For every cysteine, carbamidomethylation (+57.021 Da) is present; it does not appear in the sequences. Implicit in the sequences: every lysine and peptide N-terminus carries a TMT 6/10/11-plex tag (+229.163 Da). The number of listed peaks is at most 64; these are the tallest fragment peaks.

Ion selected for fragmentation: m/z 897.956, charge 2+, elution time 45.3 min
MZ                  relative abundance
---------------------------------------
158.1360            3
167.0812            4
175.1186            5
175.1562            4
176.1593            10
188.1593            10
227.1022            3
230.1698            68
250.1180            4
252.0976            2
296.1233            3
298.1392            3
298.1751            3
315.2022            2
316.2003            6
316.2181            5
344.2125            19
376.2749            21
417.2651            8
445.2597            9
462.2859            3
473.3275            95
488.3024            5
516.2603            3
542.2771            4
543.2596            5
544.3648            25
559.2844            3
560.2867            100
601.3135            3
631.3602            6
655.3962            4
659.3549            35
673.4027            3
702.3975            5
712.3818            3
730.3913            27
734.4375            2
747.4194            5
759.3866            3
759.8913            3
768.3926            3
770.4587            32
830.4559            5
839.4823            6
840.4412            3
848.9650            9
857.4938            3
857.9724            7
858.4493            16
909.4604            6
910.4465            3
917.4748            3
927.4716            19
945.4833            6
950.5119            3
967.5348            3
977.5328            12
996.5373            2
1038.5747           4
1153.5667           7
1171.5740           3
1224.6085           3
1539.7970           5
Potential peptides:
1. NTDVAQS(ph)PEAPK [0.99]
Elemental formula: C68[13C]8H126N17[15N]2O28P
Calculated monoisotopic mass: 1793.8966 Da
Share of listed intensity explained: 80%
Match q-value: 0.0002
Stretches of unproven order: none
Interpreted peaks:
376.27  y1
473.33  y2
544.36  y3
673.40  y4
770.46  y5
344.21  b1
445.26  b2
560.29  b3
659.35  b4
730.39  b5
858.45  b6
655.40  y4-H2O
839.48  y6-H3PO4
967.53  y7-H3PO4
1038.57  y8-H3PO4
542.28  b3-H2O
543.26  b3-NH3
712.38  b5-H2O
840.44  b6-H2O
927.47  b7-H3PO4
1153.57  b9-H3PO4
1224.61  b10-H3PO4
316.22  a1
417.27  a2
631.36  a4
702.40  a5
830.46  a6
848.97  parent-H3PO4++
227.10  internal-PE
298.14  internal-PEA
230.17  intact tag

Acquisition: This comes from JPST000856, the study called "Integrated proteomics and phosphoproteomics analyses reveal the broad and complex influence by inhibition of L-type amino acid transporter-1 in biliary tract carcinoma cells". Sample organism: Homo sapiens. The sample: strain: KKU-100; material: biliary tract cancer cells; extract: IMAC phosphopeptide enrichment. The protease here was trypsin. Instrument: Q Exactive.